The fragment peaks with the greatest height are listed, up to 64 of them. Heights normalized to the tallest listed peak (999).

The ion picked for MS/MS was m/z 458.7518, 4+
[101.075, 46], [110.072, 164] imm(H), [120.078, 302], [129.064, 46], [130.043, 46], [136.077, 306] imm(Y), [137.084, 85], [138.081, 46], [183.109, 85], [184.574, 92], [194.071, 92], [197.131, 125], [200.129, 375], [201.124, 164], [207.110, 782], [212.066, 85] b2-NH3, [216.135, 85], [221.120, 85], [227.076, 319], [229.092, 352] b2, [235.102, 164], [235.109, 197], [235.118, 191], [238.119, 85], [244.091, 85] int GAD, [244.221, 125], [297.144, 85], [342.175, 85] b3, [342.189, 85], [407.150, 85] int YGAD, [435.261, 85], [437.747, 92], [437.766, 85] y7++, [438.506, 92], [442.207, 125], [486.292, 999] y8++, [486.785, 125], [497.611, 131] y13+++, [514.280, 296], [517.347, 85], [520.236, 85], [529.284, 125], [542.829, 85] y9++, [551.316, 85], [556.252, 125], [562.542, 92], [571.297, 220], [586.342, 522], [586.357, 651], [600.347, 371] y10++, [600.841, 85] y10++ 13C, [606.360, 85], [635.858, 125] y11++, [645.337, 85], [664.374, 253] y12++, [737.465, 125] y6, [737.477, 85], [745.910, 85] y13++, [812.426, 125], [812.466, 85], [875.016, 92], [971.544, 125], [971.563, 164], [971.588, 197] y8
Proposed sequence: NNIYGADIPHLQLHVK, probability 99%
PTMs: none
Formula: C83H130N24O23
Precursor mass error: +2.2 ppm
Intensity explained: 33%
Backbone bonds with an ion: 9 of 15
Neutral mass: 1830.978 Da

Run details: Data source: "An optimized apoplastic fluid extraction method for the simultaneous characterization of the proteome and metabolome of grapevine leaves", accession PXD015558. Species: Vitis vinifera. Sample details: material: leaf apoplastic fluid; extract: apoplastic proteins, methanol/ammonium acetate precipitated, in-gel trypsin digest. Enzyme used for proteolysis: trypsin. Measurements were performed with TripleTOF 6600 as the instrument.